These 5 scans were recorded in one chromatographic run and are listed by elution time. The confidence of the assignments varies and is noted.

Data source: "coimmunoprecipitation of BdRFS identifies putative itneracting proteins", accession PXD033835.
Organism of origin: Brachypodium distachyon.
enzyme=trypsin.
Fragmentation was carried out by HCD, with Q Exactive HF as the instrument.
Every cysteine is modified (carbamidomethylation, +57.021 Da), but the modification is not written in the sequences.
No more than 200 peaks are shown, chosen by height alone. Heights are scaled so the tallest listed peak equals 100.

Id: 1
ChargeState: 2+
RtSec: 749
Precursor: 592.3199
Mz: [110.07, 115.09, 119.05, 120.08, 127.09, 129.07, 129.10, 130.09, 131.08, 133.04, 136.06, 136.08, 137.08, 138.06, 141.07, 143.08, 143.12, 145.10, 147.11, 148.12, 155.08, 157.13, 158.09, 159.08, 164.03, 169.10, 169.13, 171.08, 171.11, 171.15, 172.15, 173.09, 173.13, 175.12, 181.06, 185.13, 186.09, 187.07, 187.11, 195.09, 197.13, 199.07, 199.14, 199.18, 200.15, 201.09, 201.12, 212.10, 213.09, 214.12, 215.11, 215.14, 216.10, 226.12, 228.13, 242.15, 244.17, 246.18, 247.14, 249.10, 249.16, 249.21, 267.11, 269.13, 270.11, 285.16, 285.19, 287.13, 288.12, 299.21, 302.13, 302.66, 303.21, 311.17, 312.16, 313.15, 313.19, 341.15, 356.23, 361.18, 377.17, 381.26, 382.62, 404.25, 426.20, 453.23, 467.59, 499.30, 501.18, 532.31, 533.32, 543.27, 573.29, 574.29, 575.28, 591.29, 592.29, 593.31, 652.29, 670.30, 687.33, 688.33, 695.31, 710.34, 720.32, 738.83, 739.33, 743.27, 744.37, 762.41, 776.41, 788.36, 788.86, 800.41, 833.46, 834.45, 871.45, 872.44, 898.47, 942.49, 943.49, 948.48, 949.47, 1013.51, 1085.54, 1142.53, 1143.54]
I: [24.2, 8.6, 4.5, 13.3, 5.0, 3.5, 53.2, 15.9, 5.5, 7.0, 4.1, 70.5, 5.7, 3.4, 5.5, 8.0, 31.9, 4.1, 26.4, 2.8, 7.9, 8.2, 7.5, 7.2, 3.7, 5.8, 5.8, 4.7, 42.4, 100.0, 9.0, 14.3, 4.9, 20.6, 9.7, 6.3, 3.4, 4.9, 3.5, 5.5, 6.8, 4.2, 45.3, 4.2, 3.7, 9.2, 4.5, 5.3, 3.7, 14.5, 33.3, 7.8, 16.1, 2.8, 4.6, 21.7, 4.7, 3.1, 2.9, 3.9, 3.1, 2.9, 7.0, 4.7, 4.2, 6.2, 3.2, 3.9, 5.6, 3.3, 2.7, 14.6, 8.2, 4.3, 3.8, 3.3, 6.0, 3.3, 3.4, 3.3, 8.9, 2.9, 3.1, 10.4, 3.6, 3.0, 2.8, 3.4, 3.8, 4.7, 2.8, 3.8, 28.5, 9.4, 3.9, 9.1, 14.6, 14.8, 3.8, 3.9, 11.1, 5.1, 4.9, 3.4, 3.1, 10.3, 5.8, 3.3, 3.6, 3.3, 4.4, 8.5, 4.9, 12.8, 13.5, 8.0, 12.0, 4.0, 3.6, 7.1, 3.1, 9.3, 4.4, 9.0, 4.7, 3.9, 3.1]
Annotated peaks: y1 +K at 147.11, y3 +DS(+27.99) at 377.17, y5 +PV at 573.29, y6 +N at 687.33, y7 +L at 800.41, y8 +A at 871.45, y9 +A at 942.49, b2 +VA at 171.11, b3 +A at 242.15, b4 +A at 313.19, y1-H2O at 129.10, y1-NH3 at 130.09, y6-NH3 at 670.30, a2 at 143.12, a4 at 285.19, int(AAA) at 214.12, int(AAAA) at 285.16, int(NPV) at 311.17, int(PVD) at 312.16, int(NPVD) at 426.20, y1 M+1 at 148.12, y6 M+1 at 688.33, y8 M+1 at 872.44, y9 M+1 at 943.49
Leading candidate: VAAAALNPVDS(+27.99)K
How sure: good, 90%
Other contenders: none
Order not shown by the fragments: V1-A2, P8-V9, D10-S11

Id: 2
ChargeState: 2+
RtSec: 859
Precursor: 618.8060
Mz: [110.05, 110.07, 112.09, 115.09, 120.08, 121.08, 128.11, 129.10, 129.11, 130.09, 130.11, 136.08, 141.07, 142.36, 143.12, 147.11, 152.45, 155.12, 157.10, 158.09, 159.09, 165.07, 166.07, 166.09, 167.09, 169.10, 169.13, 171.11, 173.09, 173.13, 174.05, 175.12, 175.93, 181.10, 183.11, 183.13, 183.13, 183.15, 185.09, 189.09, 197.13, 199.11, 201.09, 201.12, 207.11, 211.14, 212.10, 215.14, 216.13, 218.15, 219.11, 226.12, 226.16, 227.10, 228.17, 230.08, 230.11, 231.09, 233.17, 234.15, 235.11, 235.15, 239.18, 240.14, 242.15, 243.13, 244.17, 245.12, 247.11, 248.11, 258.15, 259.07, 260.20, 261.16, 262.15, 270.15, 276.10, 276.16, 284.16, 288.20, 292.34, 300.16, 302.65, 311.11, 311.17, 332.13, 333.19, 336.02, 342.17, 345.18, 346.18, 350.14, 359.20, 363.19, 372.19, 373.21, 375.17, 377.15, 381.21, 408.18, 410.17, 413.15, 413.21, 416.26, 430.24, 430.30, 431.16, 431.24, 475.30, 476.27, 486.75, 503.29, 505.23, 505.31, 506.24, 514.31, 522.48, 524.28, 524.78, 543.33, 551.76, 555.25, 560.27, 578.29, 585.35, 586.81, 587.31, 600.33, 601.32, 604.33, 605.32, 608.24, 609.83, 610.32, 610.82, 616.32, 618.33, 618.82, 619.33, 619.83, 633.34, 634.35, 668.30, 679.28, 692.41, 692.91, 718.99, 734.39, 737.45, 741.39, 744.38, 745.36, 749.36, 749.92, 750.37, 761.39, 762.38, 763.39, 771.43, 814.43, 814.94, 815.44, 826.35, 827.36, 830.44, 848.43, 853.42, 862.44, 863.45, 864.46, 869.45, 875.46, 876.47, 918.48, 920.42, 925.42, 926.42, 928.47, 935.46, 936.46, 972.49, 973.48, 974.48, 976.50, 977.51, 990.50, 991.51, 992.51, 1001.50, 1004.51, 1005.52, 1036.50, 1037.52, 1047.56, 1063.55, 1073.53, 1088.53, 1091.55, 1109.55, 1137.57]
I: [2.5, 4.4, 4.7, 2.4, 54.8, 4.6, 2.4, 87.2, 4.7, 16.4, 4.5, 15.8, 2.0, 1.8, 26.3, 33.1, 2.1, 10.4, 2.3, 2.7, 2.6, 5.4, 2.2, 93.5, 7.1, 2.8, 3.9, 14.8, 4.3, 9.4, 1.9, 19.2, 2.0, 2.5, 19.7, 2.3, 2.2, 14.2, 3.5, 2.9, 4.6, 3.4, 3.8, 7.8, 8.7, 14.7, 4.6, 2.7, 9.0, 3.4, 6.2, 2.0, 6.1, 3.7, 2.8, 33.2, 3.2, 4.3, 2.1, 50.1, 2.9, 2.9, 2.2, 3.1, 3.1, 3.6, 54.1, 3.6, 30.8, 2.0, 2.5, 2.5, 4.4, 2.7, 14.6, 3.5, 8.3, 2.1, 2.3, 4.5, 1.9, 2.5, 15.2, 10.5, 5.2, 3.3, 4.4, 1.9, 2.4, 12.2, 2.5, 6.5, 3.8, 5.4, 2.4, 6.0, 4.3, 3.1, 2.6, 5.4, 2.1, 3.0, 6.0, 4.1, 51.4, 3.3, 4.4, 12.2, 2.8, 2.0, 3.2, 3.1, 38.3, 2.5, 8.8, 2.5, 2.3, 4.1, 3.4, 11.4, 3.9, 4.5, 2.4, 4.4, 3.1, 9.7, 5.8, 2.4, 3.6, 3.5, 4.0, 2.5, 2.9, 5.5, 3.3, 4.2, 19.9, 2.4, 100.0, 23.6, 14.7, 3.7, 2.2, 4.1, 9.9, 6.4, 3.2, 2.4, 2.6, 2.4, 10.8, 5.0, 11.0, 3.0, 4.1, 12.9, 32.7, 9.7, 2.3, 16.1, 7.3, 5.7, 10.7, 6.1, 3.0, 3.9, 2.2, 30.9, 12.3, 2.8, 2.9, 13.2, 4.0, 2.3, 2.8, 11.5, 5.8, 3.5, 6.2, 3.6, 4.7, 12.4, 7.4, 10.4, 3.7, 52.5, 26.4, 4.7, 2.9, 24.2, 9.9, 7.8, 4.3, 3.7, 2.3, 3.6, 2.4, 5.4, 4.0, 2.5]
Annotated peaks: y1 +R at 175.12, y2 +S at 262.15, y3 +A at 333.19, y4 +P at 430.24, y5 +L at 543.33, y6 +W(+31.99) at 761.39, y7 +T at 862.44, y8 +Q at 990.50, b2 +VM(+15.99) at 247.11, b3 +Q at 375.17, y1-NH3 at 158.09, y2-NH3 at 245.12, y4-NH3 at 413.21, y8-H2O at 972.49, y8-NH3 at 973.48, y8-H2O++ at 486.75, y9-CH4SO at 1073.53, y9-H2O++ at 560.27, b2-CH4SO at 183.11, b3-CH4SO at 311.17, a2 at 219.11, p-CH4SO++ at 586.81, int(M(+15.99)QT) at 377.15, imm R-NH3 at 112.09, imm R at 129.11, imm W at 159.09, b2 M+1 at 248.11, y4 M+1 at 431.24, p-CH4SO++ M+1 at 587.31, y7 M+1 at 863.45, y8-NH3 M+1 at 974.48, y8 M+1 at 991.51, y8 M+2 at 992.51
Leading candidate: VM(+15.99)QTW(+31.99)LPASR
How sure: good, 90%
Other contenders: none
Order not shown by the fragments: V1-M2

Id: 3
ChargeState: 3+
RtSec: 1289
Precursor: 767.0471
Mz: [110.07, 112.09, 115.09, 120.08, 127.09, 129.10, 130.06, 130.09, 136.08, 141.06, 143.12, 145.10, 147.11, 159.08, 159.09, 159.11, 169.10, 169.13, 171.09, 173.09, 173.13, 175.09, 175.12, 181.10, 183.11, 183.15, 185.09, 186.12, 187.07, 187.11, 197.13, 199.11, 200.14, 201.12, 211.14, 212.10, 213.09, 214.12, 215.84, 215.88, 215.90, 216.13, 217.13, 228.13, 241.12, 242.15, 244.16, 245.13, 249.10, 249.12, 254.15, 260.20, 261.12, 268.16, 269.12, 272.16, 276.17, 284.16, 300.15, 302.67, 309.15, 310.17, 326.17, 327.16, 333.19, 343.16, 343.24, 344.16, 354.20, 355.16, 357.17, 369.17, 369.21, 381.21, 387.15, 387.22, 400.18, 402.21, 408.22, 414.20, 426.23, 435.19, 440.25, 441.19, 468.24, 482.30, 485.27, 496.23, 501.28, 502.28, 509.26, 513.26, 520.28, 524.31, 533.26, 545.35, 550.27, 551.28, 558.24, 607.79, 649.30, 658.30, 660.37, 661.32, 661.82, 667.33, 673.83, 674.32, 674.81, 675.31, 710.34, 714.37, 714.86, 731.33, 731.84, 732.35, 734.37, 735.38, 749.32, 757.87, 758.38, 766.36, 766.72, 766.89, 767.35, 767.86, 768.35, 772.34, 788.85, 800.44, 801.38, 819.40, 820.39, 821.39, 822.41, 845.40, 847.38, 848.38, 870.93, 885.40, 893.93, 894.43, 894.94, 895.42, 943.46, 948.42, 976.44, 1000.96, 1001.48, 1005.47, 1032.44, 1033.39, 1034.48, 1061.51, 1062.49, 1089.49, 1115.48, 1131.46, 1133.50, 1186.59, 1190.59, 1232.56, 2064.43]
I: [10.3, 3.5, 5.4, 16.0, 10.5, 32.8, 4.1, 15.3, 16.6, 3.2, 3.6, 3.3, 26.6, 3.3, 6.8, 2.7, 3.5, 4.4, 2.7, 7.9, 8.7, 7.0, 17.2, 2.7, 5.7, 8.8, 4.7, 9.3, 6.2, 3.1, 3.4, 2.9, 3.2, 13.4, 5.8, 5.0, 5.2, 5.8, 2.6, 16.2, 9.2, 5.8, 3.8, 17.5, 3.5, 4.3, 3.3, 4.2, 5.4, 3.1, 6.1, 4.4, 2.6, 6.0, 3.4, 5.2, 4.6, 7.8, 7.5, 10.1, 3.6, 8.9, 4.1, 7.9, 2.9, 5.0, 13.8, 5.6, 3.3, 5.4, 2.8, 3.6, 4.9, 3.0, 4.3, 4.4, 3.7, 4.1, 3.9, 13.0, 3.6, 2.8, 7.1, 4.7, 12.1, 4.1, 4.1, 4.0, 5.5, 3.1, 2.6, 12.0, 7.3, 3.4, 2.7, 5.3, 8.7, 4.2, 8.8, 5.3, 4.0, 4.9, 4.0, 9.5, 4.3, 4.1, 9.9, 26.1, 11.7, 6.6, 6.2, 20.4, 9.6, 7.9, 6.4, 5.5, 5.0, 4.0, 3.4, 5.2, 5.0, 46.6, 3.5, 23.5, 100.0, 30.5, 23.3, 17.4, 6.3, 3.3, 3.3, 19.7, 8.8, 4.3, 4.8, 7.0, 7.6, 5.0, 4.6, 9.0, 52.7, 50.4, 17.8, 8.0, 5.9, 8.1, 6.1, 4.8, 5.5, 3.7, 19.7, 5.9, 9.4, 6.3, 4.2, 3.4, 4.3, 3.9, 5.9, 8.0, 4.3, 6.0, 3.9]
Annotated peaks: y1 +R at 175.12, y4 +TRI at 545.35, y5 +D at 660.37, y11++ at 673.83, y12++ +D at 731.33, y13++ +D at 788.85, y14++ +L at 845.40, y15++ +P at 893.93, y16++ +V at 943.46, y17+++ +N at 667.33, b2 +AD at 187.07, b3 +L at 300.15, b4 +N at 414.20, b5 +V at 513.26, y15-NH3++ at 885.40, b5-NH3 at 496.23, a2 at 159.08, a3 at 272.16, a5 at 485.27, imm R-NH3 at 112.09, y15++ M+1 at 894.43, y15++ M+2 at 894.94
Leading candidate: ADLNVPLDDS(+27.99)QNITDDTRIR
How sure: speculative, 20%
Other contenders: ADLNVPLDDSQNIT(+27.99)DDTRIR (speculative, 15%)
These differ only in where the modification sits.

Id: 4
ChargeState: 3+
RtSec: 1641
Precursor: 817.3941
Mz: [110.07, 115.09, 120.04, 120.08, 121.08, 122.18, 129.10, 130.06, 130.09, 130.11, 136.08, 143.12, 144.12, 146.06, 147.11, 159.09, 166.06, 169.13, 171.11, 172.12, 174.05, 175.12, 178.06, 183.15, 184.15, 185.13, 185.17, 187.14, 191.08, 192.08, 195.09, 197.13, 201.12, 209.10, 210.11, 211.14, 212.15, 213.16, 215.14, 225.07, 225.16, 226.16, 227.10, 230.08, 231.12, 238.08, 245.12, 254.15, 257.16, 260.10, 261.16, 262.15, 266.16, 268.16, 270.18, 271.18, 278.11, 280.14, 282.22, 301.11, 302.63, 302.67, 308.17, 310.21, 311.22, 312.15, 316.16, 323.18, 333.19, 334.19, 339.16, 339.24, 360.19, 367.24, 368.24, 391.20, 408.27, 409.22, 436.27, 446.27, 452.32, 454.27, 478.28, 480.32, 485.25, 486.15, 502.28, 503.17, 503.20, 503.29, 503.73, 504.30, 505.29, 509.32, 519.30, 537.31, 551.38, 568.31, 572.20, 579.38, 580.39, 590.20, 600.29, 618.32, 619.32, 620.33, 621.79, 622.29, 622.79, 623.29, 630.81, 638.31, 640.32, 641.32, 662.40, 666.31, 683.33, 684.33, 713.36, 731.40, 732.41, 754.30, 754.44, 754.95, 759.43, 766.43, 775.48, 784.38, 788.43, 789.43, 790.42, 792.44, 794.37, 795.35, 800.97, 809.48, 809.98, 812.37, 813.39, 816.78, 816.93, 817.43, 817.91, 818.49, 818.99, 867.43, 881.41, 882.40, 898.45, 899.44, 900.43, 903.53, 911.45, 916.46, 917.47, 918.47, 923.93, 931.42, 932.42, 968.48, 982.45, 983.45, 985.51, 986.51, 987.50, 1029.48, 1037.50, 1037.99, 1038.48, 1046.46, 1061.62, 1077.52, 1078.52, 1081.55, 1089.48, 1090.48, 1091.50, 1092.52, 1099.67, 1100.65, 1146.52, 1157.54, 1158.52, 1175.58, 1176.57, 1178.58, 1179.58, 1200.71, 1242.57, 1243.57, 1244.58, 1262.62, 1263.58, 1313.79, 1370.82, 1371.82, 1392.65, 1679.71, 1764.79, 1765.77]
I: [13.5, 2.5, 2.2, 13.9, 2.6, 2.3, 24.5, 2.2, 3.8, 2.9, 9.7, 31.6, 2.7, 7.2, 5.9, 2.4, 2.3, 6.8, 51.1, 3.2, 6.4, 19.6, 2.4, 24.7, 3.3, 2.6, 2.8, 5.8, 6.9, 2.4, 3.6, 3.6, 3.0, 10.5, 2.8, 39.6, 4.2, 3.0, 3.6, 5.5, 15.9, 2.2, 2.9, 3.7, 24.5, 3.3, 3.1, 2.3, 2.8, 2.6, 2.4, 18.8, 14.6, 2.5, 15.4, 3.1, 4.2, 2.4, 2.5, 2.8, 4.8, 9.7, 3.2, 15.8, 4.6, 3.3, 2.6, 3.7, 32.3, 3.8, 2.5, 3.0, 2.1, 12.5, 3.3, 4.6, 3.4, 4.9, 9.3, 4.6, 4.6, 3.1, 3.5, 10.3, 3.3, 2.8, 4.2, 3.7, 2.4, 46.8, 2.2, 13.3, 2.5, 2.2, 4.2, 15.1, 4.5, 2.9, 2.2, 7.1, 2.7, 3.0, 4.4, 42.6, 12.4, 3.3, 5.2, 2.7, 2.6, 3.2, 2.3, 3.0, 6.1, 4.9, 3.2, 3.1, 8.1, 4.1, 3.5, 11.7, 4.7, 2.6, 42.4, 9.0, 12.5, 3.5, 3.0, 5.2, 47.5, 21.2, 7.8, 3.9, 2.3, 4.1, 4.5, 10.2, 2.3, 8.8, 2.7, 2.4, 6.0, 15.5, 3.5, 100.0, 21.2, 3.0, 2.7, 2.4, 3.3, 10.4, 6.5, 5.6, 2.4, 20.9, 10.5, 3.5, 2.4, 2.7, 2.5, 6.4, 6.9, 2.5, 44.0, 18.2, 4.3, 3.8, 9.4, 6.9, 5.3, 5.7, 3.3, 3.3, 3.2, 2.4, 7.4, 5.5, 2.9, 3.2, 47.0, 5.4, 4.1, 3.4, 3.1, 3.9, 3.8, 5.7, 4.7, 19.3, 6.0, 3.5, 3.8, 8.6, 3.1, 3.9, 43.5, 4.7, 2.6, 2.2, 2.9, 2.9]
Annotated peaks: y1 +R at 175.12, y3 +YF at 485.25, y5 +LD at 713.36, y7 +M(+15.99)A at 931.42, y8 +D at 1046.46, y10 +PV at 1242.57, y10++ at 621.79, b2 +LF at 261.16, b5 +NHQ at 640.32, y7-CH4SO at 867.43, y10-CH4SO at 1178.58, y18-NH3++ at 1029.48, b5-NH3 at 623.29, b5-NH3++ at 312.15, imm H at 110.07, imm F at 120.08, imm Y at 136.08, imm F M+1 at 121.08, y10++ M+1 at 622.29, y10++ M+2 at 622.79, b5 M+1 at 641.32, y7 M+1 at 932.42, y10-CH4SO M+1 at 1179.58, y10 M+1 at 1243.57, y10 M+2 at 1244.58
Leading candidate: LFNHQPNGPTTPVDM(+15.99)ALDYFR isolated at M+1
How sure: tentative, 55%
Other contenders: LFNHQPN(+0.98)GPTTPVDM(+15.99)ALDYFR (speculative, 5%)
The extra dalton could be deamidation or an isotope peak.

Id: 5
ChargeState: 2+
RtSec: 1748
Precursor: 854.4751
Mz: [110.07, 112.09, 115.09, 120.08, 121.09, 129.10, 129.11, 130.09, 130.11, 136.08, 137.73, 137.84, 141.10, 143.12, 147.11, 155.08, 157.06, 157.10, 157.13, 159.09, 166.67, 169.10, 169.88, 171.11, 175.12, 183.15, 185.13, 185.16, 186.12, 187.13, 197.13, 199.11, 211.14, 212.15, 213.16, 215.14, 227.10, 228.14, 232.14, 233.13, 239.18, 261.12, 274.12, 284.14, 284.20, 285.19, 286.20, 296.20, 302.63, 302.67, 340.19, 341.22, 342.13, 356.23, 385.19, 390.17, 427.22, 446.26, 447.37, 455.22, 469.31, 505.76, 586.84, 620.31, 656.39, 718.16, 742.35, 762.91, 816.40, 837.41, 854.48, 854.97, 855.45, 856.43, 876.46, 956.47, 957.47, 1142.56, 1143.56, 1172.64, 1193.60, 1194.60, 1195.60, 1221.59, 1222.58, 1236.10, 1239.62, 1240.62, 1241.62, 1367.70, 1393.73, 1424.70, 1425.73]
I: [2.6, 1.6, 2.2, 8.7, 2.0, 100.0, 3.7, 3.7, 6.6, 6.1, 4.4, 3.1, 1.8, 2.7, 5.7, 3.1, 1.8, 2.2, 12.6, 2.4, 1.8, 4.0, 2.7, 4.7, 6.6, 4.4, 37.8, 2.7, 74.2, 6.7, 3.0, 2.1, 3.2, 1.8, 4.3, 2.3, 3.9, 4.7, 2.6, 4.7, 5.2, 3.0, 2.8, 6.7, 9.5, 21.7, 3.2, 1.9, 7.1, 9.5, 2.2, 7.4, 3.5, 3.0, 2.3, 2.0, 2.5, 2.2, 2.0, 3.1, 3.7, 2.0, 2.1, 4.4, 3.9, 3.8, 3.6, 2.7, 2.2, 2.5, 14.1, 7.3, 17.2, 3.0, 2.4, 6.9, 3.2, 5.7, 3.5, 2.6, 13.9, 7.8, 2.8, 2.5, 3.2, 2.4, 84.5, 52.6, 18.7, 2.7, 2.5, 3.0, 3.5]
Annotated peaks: y1 +R at 175.12, y2 +G at 232.14, y6 at 742.35, y9 +WTL at 1142.56, y10 +P at 1239.62, y10++ at 620.31, y11 +K at 1367.70, b2 +LA at 185.13, b3 +V at 284.20, b4 +G at 341.22, b5 +K at 469.31, y10-NH3 at 1222.58, a2 at 157.13, int(AVG) at 228.14, int(VGK) at 285.19, int(AVGK) at 356.23, int(PWT) at 385.19, imm R-NH3 at 112.09, imm F at 120.08, imm R at 129.11, imm W at 159.09, imm F M+1 at 121.09, int(VGK) M+1 at 286.20, y9 M+1 at 1143.56, y10 M+1 at 1240.62, y10 M+2 at 1241.62
Leading candidate: LAVGKPWTLTFS(+27.99)FGR
How sure: tentative, 55%
Other contenders: LAVGKPWTLT(+27.99)FSFGR (speculative, 35%)
These differ only in where the modification sits.